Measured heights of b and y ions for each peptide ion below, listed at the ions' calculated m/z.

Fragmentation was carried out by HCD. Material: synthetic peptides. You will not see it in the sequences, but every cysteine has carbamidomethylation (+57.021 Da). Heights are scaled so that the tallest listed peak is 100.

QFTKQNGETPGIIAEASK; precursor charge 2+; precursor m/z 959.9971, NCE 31
* mz 147.113 rel 8 id y1
* mz 234.145 rel 36 id y2
* mz 276.134 rel 22 id b2
* mz 305.182 rel 48 id y3
* mz 377.182 rel 8 id b3
* mz 434.225 rel 28 id y4
* mz 505.262 rel 58 id y5
* mz 618.346 rel 55 id y6
* mz 633.336 rel 5 id b5
* mz 771.910 rel 28 id y15^2
* mz 822.434 rel 24 id y16^2
* mz 885.504 rel 100 id y9
* mz 933.442 rel 11 id b8
* mz 986.552 rel 47 id y10
* mz 1034.490 rel 18 id b9
* mz 1172.616 rel 32 id y12
* mz 1286.659 rel 28 id y13
* mz 1414.717 rel 18 id y14

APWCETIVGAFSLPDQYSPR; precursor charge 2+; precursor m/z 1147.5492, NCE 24
* mz 175.119 rel 6 id y1
* mz 272.172 rel 12 id y2
* mz 355.176 rel 6 id b3
* mz 359.204 rel 18 id y3
* mz 515.207 rel 9 id b4
* mz 522.267 rel 6 id y4
* mz 644.250 rel 12 id b5
* mz 650.326 rel 15 id y5
* mz 745.297 rel 12 id b6
* mz 858.381 rel 32 id b7
* mz 862.405 rel 88 id y7
* mz 957.450 rel 47 id b8
* mz 975.489 rel 18 id y8
* mz 1014.471 rel 12 id b9
* mz 1062.521 rel 35 id y9
* mz 1063.504 rel 21 id y18^2
* mz 1085.508 rel 21 id b10
* mz 1209.590 rel 32 id y10
* mz 1232.577 rel 15 id b11
* mz 1280.627 rel 15 id y11
* mz 1319.609 rel 6 id b12
* mz 1337.648 rel 100 id y12
* mz 1432.693 rel 12 id b13
* mz 1436.717 rel 53 id y13
* mz 1549.801 rel 9 id y14
* mz 1650.849 rel 12 id y15
* mz 1779.891 rel 6 id y16
* mz 1939.922 rel 3 id y17

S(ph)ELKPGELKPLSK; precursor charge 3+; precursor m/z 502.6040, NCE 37
* mz 147.113 rel 50 id y1
* mz 222.644 rel 10 id y4^2
* mz 234.145 rel 72 id y2
* mz 343.234 rel 8 id y6^2
* mz 347.229 rel 15 id y3
* mz 444.282 rel 100 id y4
* mz 484.792 rel 48 id y9^2
* mz 548.840 rel 12 id y10^2
* mz 572.377 rel 15 id y5
* mz 685.461 rel 9 id y6
* mz 871.525 rel 14 id y8
* mz 968.578 rel 25 id y9

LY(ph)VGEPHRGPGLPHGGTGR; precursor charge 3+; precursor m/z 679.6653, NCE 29
* mz 292.649 rel 7 id y6^2
* mz 341.175 rel 25 id y7^2
* mz 357.121 rel 47 id b2
* mz 397.717 rel 4 id y8^2
* mz 447.231 rel 13 id y5
* mz 456.189 rel 22 id b3
* mz 581.315 rel 5 id y12^2
* mz 622.285 rel 7 id b11^2
* mz 678.827 rel 23 id b12^2
* mz 681.343 rel 32 id y7
* mz 698.371 rel 100 id y14^2
* mz 762.893 rel 6 id y15^2
* mz 791.403 rel 52 id y16^2
* mz 840.938 rel 49 id y17^2
* mz 962.452 rel 14 id y18^2
* mz 1005.522 rel 6 id y11
* mz 1356.646 rel 13 id b12

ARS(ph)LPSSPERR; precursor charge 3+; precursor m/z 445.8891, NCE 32
* mz 166.114 rel 81 id y2^2
* mz 175.119 rel 41 id y1
* mz 228.146 rel 16 id b2
* mz 230.635 rel 1 id y3^2
* mz 279.161 rel 39 id y4^2
* mz 303.144 rel 3 id b5^2
* mz 322.677 rel 15 id y5^2
* mz 331.220 rel 12 id y2
* mz 346.660 rel 2 id b6^2
* mz 366.193 rel 7 id y6^2
* mz 395.144 rel 13 id b3
* mz 414.720 rel 100 id y7^2
* mz 460.263 rel 6 id y3
* mz 471.262 rel 46 id y8^2
* mz 508.228 rel 3 id b4
* mz 557.315 rel 27 id y4
* mz 581.274 rel 5 id b10^2
* mz 644.347 rel 7 id y5
* mz 692.313 rel 4 id b6
* mz 731.379 rel 6 id y6
* mz 779.345 rel 2 id b7
* mz 828.432 rel 3 id y7
* mz 1005.440 rel 5 id b9

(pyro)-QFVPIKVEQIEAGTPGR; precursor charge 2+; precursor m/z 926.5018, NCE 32
* mz 175.119 rel 13 id y1
* mz 329.193 rel 38 id y3
* mz 358.176 rel 14 id b3
* mz 430.241 rel 5 id y4
* mz 455.229 rel 24 id b4
* mz 487.262 rel 16 id y5
* mz 558.299 rel 32 id y6
* mz 568.313 rel 6 id b5
* mz 642.849 rel 59 id y12^2
* mz 687.342 rel 30 id y7
* mz 696.408 rel 3 id b6
* mz 747.917 rel 88 id y14^2
* mz 795.476 rel 22 id b7
* mz 797.452 rel 6 id y15^2
* mz 800.426 rel 24 id y8
* mz 924.519 rel 7 id b8
* mz 928.485 rel 32 id y9
* mz 1057.527 rel 100 id y10
* mz 1156.596 rel 98 id y11
* mz 1284.691 rel 58 id y12
* mz 1397.775 rel 13 id y13
* mz 1494.828 rel 34 id y14

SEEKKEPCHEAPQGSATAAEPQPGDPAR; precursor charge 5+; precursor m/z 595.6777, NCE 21
* mz 306.659 rel 41 id y6^2
* mz 343.209 rel 11 id y3
* mz 419.214 rel 43 id y8^2
* mz 458.236 rel 1 id y4
* mz 515.257 rel 5 id y5
* mz 517.568 rel 7 id b13^3
* mz 536.575 rel 4 id b14^3
* mz 554.773 rel 1 id y11^2
* mz 565.586 rel 5 id b15^3
* mz 589.265 rel 4 id b16^3
* mz 605.297 rel 3 id y12^2
* mz 612.310 rel 100 id y6
* mz 622.948 rel 11 id b17^3
* mz 646.627 rel 12 id b18^3
* mz 663.293 rel 9 id b11^2
* mz 670.306 rel 25 id b19^3
* mz 713.320 rel 36 id b20^3
* mz 745.671 rel 4 id b21^3
* mz 775.849 rel 4 id b13^2
* mz 776.871 rel 2 id y16^2
* mz 788.357 rel 2 id b22^3
* mz 804.360 rel 4 id b14^2
* mz 837.421 rel 9 id y8
* mz 847.876 rel 4 id b15^2
* mz 883.394 rel 6 id b16^2
* mz 933.918 rel 4 id b17^2
* mz 969.437 rel 7 id b18^2
* mz 1004.955 rel 8 id b19^2
* mz 1069.476 rel 8 id b20^2

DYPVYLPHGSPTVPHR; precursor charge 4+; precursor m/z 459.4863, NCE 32
* mz 156.593 rel 1 id y2^2
* mz 175.119 rel 28 id y1
* mz 205.119 rel 33 id y3^2
* mz 279.098 rel 9 id b2
* mz 312.178 rel 13 id y2
* mz 353.703 rel 8 id y6^2
* mz 409.231 rel 100 id y3
* mz 454.242 rel 3 id y12^3
* mz 494.260 rel 22 id y9^2
* mz 508.299 rel 7 id y4
* mz 519.616 rel 5 id y14^3
* mz 542.786 rel 40 id y10^2
* mz 599.328 rel 6 id y11^2
* mz 609.347 rel 5 id y5
* mz 680.860 rel 16 id y12^2
* mz 706.399 rel 30 id y6
* mz 730.394 rel 9 id y13^2
* mz 793.432 rel 8 id y7
* mz 850.453 rel 30 id y8
* mz 860.452 rel 1 id y15^2
* mz 987.512 rel 6 id y9
* mz 1084.565 rel 7 id y10

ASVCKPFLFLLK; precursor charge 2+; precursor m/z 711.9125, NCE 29
* mz 147.113 rel 19 id y1
* mz 159.076 rel 7 id b2
* mz 258.145 rel 6 id b3
* mz 260.197 rel 23 id y2
* mz 373.281 rel 9 id y3
* mz 418.175 rel 14 id b4
* mz 520.349 rel 8 id y4
* mz 525.776 rel 3 id b9^2
* mz 546.270 rel 3 id b5
* mz 582.318 rel 3 id b10^2
* mz 583.344 rel 24 id y9^2
* mz 632.878 rel 22 id y10^2
* mz 676.394 rel 17 id y11^2
* mz 780.502 rel 2 id y6
* mz 877.555 rel 100 id y7
* mz 903.476 rel 11 id b8
* mz 1005.650 rel 25 id y8
* mz 1050.544 rel 20 id b9
* mz 1163.628 rel 20 id b10
* mz 1165.680 rel 29 id y9
* mz 1264.749 rel 2 id y10
* mz 1276.712 rel 7 id b11

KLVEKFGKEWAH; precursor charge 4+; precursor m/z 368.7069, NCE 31
* mz 156.077 rel 100 id y1
* mz 227.114 rel 20 id y2
* mz 242.186 rel 3 id b2
* mz 335.669 rel 4 id y5^2
* mz 341.255 rel 3 id b3
* mz 364.180 rel 16 id y6^2
* mz 401.745 rel 1 id b7^2
* mz 410.880 rel 2 id y10^3
* mz 413.193 rel 11 id y3
* mz 437.714 rel 18 id y7^2
* mz 448.575 rel 3 id y11^3
* mz 470.297 rel 2 id b4
* mz 501.761 rel 9 id y8^2
* mz 542.236 rel 11 id y4
* mz 566.283 rel 10 id y9^2
* mz 615.817 rel 9 id y10^2
* mz 670.331 rel 2 id y5
* mz 727.352 rel 11 id y6
* mz 874.421 rel 6 id y7

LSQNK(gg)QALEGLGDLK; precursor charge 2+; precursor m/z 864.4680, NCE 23
* mz 147.113 rel 16 id y1
* mz 260.197 rel 67 id y2
* mz 329.182 rel 5 id b3
* mz 375.224 rel 11 id y3
* mz 432.245 rel 53 id y4
* mz 443.225 rel 14 id b4
* mz 545.329 rel 12 id y5
* mz 602.351 rel 78 id y6
* mz 643.359 rel 9 id y11^2
* mz 685.363 rel 50 id b5
* mz 700.381 rel 17 id y12^2
* mz 731.393 rel 61 id y7
* mz 734.873 rel 13 id b13^2
* mz 764.410 rel 57 id y13^2
* mz 791.415 rel 14 id b14^2
* mz 807.926 rel 100 id y14^2
* mz 813.421 rel 45 id b6
* mz 844.477 rel 58 id y8
* mz 884.458 rel 33 id b7
* mz 915.515 rel 73 id y9
* mz 997.543 rel 38 id b8
* mz 1043.573 rel 64 id y10
* mz 1126.585 rel 40 id b9
* mz 1183.607 rel 8 id b10
* mz 1285.711 rel 28 id y11
* mz 1296.691 rel 29 id b11
* mz 1399.754 rel 21 id y12
* mz 1468.739 rel 24 id b13
* mz 1581.823 rel 10 id b14

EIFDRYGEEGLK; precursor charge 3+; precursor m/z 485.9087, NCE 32
* mz 147.113 rel 22 id y1
* mz 243.134 rel 2 id b2
* mz 260.197 rel 4 id y2
* mz 317.218 rel 13 id y3
* mz 446.261 rel 10 id y4
* mz 476.248 rel 25 id y8^2
* mz 533.762 rel 59 id y9^2
* mz 575.304 rel 3 id y5
* mz 607.296 rel 100 id y10^2
* mz 632.325 rel 9 id y6
* mz 663.838 rel 4 id y11^2
* mz 795.388 rel 5 id y7